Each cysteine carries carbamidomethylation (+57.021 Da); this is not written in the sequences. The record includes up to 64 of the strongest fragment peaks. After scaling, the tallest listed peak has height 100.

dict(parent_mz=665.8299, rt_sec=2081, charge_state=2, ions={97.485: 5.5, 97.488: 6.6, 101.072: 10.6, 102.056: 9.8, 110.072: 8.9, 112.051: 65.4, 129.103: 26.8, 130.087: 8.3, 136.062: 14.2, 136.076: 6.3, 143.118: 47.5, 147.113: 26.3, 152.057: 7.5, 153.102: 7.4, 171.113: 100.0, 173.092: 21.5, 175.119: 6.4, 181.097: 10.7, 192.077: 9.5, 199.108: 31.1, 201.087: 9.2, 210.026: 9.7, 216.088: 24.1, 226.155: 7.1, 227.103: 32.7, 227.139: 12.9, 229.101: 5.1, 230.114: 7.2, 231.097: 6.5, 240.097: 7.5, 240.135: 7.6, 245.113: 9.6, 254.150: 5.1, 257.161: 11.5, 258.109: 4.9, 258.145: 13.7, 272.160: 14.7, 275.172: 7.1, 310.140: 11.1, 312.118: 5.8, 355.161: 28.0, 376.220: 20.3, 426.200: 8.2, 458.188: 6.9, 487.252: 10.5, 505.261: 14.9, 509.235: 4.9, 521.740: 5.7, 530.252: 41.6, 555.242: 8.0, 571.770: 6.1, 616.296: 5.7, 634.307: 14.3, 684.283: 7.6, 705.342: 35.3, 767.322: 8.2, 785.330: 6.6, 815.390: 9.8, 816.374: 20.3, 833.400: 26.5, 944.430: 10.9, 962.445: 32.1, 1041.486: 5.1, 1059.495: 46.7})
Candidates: {"VATPEQAEETQK": "99%"}
Cleavages seen: 11 of 11
Precursor neutral mass: 1329.645 Da
Order not shown by the fragments: none
Matched peaks: 147.113 = y(1); 275.172 = y(2); 376.220 = y(3); 505.261 = y(4); 634.307 = y(5); 705.342 = y(6); 833.400 = y(7); 962.445 = y(8); 1059.495 = y(9); 530.252 = y(9)++; 616.296 = y(11)++; 171.113 = b(2); 272.160 = b(3); 129.103 = y(1)-H2O; 130.087 = y(1)-NH3; 257.161 = y(2)-H2O; 258.145 = y(2)-NH3; 487.252 = y(4)-H2O; 815.390 = y(7)-H2O; 816.374 = y(7)-NH3; 944.430 = y(8)-H2O; 1041.486 = y(9)-H2O; 521.740 = y(9)-NH3++; 571.770 = y(10)-H2O++; 153.102 = b(2)-H2O; 254.150 = b(3)-H2O; 143.118 = a(2); 173.092 = int(AT); 181.097 = int(TP-H2O); 199.108 = int(TP); 201.087 = int(AE); 227.103 = int(PE); 230.114 = int(TQ); 231.097 = int(ET); 240.097 = int(EQ-H2O); 258.109 = int(EQ); 355.161 = int(PEQ); 426.200 = int(PEQA); 458.188 = int(EQAE); 555.242 = int(PEQAE); 684.283 = int(PEQAEE); 101.072 = immonium Q; 102.056 = immonium E

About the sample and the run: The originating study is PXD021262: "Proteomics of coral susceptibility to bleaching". Sample details: organism: Montipora capitata; material: coral tissue and skeletal matrix. Digested with trypsin. These are HCD spectra acquired on Q Exactive.